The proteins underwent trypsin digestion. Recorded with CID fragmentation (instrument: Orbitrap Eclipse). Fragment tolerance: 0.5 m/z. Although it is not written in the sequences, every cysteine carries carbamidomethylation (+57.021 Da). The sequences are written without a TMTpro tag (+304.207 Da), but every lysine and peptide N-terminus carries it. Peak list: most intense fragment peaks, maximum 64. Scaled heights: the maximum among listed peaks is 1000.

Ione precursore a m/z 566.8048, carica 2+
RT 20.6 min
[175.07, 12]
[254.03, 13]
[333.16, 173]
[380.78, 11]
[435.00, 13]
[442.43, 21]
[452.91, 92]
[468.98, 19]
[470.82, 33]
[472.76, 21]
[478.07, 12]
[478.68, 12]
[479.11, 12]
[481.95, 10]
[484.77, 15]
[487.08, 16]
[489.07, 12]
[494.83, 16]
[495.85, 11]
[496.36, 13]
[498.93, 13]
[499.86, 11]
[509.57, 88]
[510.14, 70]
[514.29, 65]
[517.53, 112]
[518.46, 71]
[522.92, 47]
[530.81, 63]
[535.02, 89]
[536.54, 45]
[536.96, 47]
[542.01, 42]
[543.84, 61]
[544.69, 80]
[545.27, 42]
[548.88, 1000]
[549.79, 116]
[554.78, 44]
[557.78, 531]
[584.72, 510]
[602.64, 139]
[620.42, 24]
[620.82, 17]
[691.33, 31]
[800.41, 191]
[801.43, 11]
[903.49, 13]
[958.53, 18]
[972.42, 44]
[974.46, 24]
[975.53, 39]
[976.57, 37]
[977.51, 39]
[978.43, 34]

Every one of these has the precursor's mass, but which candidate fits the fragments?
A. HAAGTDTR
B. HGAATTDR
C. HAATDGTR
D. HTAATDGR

C

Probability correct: 98%
Assignments: 333.16 y3, 442.43 b1, 548.88 y5, 549.79 y5 isotope, 557.78 p-18^2+, 584.72 b3, 620.42 y6, 691.33 y7, 800.41 b5, 801.43 b5 isotope